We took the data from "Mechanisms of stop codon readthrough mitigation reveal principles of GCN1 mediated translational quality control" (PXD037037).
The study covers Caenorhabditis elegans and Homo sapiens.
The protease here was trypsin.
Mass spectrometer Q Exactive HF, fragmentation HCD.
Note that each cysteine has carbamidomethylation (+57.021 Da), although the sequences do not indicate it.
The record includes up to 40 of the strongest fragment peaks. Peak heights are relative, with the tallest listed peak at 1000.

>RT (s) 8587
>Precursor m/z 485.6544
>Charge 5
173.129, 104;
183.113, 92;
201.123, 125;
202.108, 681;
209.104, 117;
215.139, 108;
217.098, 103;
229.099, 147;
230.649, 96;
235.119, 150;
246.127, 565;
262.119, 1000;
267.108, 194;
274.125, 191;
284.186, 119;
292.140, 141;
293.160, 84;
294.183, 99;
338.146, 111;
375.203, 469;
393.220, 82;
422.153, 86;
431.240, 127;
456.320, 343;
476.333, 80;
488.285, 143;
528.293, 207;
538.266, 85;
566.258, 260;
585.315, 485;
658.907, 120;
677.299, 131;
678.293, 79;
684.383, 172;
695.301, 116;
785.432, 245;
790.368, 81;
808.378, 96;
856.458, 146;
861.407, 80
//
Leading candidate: FNIICLEDLAHEIATVGPHFK 99%
PTMs: only the fixed ones
Molecular formula: C111H170N28O31S
Precursor error: +2.0 ppm
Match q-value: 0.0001
From protein: Large ribosomal subunit protein uL30 (rpl-7, O01802)
Order taken from the database: F1-N2, C5-A14, F20-K21
Fragment assignments: {"173.13": "TV-28 internal", "183.11": "TV-18 internal", "201.12": "TV internal", "209.10": "AH internal", "235.12": "PH internal", "246.13": "IC-28 internal", "262.12": "b2", "267.11": "HE internal", "274.13": "IC internal", "292.14": "GPH internal", "293.16": "y5(2+)", "294.18": "y2", "338.15": "AHE internal", "375.20": "b3", "393.22": "y7(2+)", "431.24": "y3", "488.29": "b4", "528.29": "y4", "585.32": "y5", "684.38": "y6", "785.43": "y7"}